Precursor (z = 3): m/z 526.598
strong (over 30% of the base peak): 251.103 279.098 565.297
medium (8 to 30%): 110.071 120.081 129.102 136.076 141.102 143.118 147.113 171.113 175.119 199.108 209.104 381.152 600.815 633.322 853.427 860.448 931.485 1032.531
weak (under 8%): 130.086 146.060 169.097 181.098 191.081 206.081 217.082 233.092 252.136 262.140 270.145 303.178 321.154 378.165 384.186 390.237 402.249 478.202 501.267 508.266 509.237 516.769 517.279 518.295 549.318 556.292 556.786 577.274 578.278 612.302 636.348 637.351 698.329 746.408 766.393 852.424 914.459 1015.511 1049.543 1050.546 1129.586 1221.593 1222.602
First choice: DYVAPTANLDQKDK 99%
PTMs: none
Molecular formula: C68H108N18O25
Explained intensity: 73%
Cleavages seen: 12 of 13
Organism: Homo sapiens
Neutral mass: 1576.772 Da
Explained peaks:
- 147.113: y1
- 262.140: y2
- 390.237: y3
- 518.295: y4
- 633.322: y5
- 746.408: y6
- 860.448: y7
- 931.485: y8
- 1032.531: y9
- 516.769: y9^2+
- 1129.586: y10
- 565.297: y10^2+
- 600.815: y11^2+
- 279.098: b2
- 378.165: b3
- 129.102: y1-H2O
- 130.086: y1-NH3
- 501.267: y4-NH3
- 914.459: y8-NH3
- 1015.511: y9-NH3
- 556.292: y10-H2O^2+
- 556.786: y10-NH3^2+
- 251.103: a2
- 141.102: int(AP-CO)
- 143.118: int(VA-CO)
- 169.097: int(AP)
- 171.113: int(VA)
- 181.098: int(PT-H2O)
- 199.108: int(PT)
- 252.136: int(APT-H2O)
- 270.145: int(APT)
- 384.186: int(PTAN)
- 612.302: int(PTANLD)
- 136.076: imm Y

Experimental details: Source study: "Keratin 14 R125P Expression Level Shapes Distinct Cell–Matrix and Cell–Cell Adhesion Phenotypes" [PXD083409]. Organism of origin: Homo sapiens. Conditions of this sample: material: integrin adhesion complexes from keratinocytes; time: 72 h culture; extract: DTBP-crosslinked integrin adhesion complex isolation, in-gel trypsin digestion. Proteolysis: trypsin. The measurements were made on Q Exactive HF.